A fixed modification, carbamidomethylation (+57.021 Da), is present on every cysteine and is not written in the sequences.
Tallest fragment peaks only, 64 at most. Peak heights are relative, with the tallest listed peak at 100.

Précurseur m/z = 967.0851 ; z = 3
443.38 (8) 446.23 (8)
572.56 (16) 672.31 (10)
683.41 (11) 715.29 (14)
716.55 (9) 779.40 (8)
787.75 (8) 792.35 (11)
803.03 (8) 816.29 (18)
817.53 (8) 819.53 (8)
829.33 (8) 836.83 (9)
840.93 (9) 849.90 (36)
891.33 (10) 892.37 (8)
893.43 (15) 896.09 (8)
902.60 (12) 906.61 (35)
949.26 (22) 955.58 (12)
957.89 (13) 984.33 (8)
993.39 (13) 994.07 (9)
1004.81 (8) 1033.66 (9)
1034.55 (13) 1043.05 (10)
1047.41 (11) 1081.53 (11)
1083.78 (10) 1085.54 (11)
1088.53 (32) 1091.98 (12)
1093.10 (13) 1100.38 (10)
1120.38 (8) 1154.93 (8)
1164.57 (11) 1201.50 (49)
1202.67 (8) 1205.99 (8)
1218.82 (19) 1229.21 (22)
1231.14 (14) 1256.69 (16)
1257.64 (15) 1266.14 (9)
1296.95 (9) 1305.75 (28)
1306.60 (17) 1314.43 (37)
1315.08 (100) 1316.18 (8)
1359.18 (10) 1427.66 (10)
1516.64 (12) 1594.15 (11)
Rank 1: GSGYVQQDGPVIDAEWT[Phospho]SLDEEGNPR
Confidence in the match: 0.55
Next best: GSGYVQQDGPVIDAEWTS[Phospho]LDEEGNPR, 0.35
Assignments for the first candidate:
y4 443.38
b5-18 446.23
y13^2 792.35
y7 816.29
y14-18^2 840.93
y14^2 849.90
b17-98^2 893.43
y15^2 906.61
y18-98^2 984.33
b19-98^2 993.39
y17^2 1004.81
y19-18^2 1081.53
b11 1088.53
b20^2 1100.38
y20^2 1154.93
b21^2 1164.57
b12 1201.50
b12 iso1 1202.67
b22^2 1229.21
b24^2 1314.43
b15 1516.64

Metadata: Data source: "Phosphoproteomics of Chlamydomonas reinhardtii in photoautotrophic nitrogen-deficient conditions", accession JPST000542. Sample details: organism: Chlamydomonas reinhardtii; material: cells; genotype: tar1-1 mutant; medium: photoautotrophic, nitrogen-deficient, air with 5% CO2. The protease here was trypsin. For these measurements the instrument was LTQ Orbitrap. Low-resolution MS/MS; allow 0.5 m/z on fragment masses.